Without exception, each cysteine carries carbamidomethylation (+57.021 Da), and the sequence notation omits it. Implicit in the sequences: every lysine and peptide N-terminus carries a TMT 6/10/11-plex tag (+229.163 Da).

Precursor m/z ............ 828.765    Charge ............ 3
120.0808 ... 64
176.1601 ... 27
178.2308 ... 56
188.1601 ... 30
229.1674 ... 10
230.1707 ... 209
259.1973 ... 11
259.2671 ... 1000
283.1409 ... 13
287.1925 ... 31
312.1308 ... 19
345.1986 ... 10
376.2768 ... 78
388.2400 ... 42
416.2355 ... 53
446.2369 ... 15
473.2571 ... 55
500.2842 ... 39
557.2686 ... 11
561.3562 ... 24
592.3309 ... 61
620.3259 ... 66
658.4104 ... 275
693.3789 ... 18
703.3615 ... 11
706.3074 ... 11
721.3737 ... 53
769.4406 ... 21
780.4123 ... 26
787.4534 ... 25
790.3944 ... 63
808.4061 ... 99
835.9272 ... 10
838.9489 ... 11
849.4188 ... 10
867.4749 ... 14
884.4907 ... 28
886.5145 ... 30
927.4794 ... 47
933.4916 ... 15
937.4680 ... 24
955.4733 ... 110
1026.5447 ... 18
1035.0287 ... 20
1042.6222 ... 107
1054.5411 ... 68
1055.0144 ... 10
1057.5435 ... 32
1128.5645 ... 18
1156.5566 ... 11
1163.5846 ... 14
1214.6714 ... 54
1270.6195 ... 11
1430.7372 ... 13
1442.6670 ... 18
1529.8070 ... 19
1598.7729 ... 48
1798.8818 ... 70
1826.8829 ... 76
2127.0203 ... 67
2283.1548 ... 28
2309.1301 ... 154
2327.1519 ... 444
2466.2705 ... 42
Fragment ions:
376.2768: y1 +K
561.3562: y3 +GQ
658.4104: y4 +P
787.4534: y5 +E
886.5145: y6 +V
1042.6222: y7 +R
1214.6714: y9 +GD
1430.7372: y11 +SE
1529.8070: y12 +V
838.9489: y13^2 +F
1035.0287: y17^2
287.1925: b1 +G
416.2355: b2 +E
473.2571: b3 +G
620.3259: b4 +F
721.3737: b5 +T
808.4061: b6 +S
955.4733: b7 +F
1054.5411: b8 +V
1270.6195: b10 +SE
1442.6670: b12 +GD
1598.7729: b13 +R
849.4188: b14^2 +V
1826.8829: b15 +E
1055.0144: b18^2 +PGQ
769.4406: y5-H2O
703.3615: b5-H2O
790.3944: b6-H2O
937.4680: b7-H2O
259.1973: a1
388.2400: a2
592.3309: a4
693.3789: a5
780.4123: a6
927.4794: a7
1026.5447: a8
1798.8818: a15
283.1409: PGQ internal
120.0808: Imm-F
230.1707: tag ion
Candidate: GEGFTSFVSEGDRVEPGQK
ID confidence: near certain
Next best: none
Modified residues: only the fixed ones
Share of listed intensity explained: 49%
Bonds covered: 15 of 18
Source protein: PTS system glucose-specific EIICBA component (ptsG, P20166)
Species: Bacillus subtilis
Residues whose order the peaks leave open: S9-E10, G11-D12, G17-Q18

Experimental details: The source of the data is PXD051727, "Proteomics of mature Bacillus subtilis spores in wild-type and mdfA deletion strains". Sample: Bacillus subtilis PY79. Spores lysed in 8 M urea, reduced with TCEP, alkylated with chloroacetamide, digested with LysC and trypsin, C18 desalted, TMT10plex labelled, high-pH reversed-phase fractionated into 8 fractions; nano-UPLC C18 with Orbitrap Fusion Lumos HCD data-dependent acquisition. Experimental condition: strain: PY79; material: mature spores; extract: high pH reversed-phase peptide fraction; fraction: 3. The peptides result from digestion with trypsin.